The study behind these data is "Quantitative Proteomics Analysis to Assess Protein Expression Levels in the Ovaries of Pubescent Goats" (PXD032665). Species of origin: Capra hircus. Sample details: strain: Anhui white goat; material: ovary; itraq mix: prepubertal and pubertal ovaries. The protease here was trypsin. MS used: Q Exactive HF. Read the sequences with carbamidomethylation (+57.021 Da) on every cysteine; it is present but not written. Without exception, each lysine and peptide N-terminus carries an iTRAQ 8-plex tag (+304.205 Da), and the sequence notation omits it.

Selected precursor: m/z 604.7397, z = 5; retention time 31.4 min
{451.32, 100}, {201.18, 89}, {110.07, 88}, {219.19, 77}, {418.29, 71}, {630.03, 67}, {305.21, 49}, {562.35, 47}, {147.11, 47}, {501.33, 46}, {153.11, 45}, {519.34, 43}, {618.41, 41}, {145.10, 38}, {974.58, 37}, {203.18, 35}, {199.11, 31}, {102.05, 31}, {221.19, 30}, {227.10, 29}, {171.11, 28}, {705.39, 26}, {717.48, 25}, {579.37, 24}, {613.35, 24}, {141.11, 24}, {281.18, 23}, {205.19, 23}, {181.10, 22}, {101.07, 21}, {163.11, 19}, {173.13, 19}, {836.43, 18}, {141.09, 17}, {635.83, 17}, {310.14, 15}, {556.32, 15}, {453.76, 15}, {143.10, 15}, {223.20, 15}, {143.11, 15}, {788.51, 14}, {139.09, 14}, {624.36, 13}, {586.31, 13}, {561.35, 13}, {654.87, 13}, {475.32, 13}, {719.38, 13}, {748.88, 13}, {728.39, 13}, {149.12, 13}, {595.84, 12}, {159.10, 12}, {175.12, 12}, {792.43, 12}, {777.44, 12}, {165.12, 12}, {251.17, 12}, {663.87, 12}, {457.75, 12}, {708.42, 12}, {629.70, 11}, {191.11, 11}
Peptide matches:
1) ITVVAGEHNTEKPEPTEQK - 0.99
PTMs: only the fixed ones
Formula: C111[13C]21H219N34[15N]3O42
Precursor error: -4.4 ppm
Intensity explained: 56%
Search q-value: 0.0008
Source protein: Coagulation factor IX (F9, A0A452EIS8)
Measured neutral mass: 3018.662 Da
Fragment matches:
{451.32, 100} "y1", {201.18, 89} "?", {110.07, 88} "imm(H)", {219.19, 77} "?", {418.29, 71} "b1", {630.03, 67} "b12³⁺", {305.21, 49} "intact tag", {562.35, 47} "y2-NH3", {147.11, 47} "?", {501.33, 46} "b2-H2O", {153.11, 45} "?", {519.34, 43} "b2", {618.41, 41} "b3", {145.10, 38} "?", {974.58, 37} "b7", {203.18, 35} "?", {199.11, 31} "int. PT", {102.05, 31} "imm(E)", {221.19, 30} "?", {227.10, 29} "int. PE", {171.11, 28} "int. VA", {705.39, 26} "b14³⁺", {717.48, 25} "b4", {579.37, 24} "y2", {613.35, 24} "b9²⁺", {141.11, 24} "?", {281.18, 23} "?", {205.19, 23} "?", {181.10, 22} "int. PT-H2O", {101.07, 21} "imm(Q)", {163.11, 19} "?", {173.13, 19} "?", {836.43, 18} "?", {141.09, 17} "?", {635.83, 17} "?", {310.14, 15} "?", {556.32, 15} "b8²⁺", {453.76, 15} "y5²⁺", {143.10, 15} "?", {223.20, 15} "?", {143.11, 15} "?", {788.51, 14} "b5", {139.09, 14} "?", {624.36, 13} "?", {586.31, 13} "?", {561.35, 13} "?", {654.87, 13} "b10-H2O²⁺", {475.32, 13} "?", {719.38, 13} "b11-H2O²⁺", {748.88, 13} "?", {728.39, 13} "b11²⁺", {149.12, 13} "?", {595.84, 12} "?", {159.10, 12} "?", {175.12, 12} "?", {792.43, 12} "y4-NH3", {777.44, 12} "int. NTEK", {165.12, 12} "?", {251.17, 12} "?", {663.87, 12} "b10²⁺", {457.75, 12} "?", {708.42, 12} "y3", {629.70, 11} "?", {191.11, 11} "?"